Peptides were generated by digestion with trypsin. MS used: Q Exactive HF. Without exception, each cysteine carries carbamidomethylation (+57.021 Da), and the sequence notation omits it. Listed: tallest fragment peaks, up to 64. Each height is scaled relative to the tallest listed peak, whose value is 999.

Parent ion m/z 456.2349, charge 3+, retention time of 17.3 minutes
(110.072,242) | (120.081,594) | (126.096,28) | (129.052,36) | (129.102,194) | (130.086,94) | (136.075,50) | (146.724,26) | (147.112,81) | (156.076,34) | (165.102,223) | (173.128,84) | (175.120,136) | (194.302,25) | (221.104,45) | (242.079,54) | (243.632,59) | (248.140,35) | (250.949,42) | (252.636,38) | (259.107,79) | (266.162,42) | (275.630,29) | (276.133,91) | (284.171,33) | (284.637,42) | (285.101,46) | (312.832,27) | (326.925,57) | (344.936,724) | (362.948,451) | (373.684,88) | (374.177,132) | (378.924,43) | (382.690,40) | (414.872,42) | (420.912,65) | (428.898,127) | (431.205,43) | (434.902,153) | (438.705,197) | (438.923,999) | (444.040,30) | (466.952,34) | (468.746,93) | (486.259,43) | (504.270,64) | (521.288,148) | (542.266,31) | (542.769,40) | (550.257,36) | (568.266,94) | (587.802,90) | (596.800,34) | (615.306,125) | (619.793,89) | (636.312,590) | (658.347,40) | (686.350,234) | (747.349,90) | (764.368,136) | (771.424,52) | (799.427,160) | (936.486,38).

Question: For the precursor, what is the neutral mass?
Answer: First m/z − 1.00728, then × 3: 1365.683 Da.

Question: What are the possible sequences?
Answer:
1) SLREEALHM[+15.9949]HK 0.99

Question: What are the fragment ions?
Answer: {"147.11": "y1", "284.17": "y2", "431.21": "y3", "568.27": "y4", "284.64": "y4^2", "486.26": "b4", "615.31": "b5", "686.35": "b6", "799.43": "b7", "936.49": "b8", "468.75": "b8^2", "542.27": "b9^2", "129.10": "y1-H2O", "130.09": "y1-NH3", "266.16": "y2-H2O", "550.26": "y4-H2O", "252.64": "y4-CH4SO^2", "173.13": "a2", "658.35": "a6", "434.90": "prec-CH4SO^3", "110.07": "imm. H", "542.77": "b9^2 iso1"}

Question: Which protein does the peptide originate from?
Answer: NADP-dependent malic enzyme (Conversion of malate into pyruvate) (BATR1942_12395, A0ABN3ZC88), residues 2 to 12.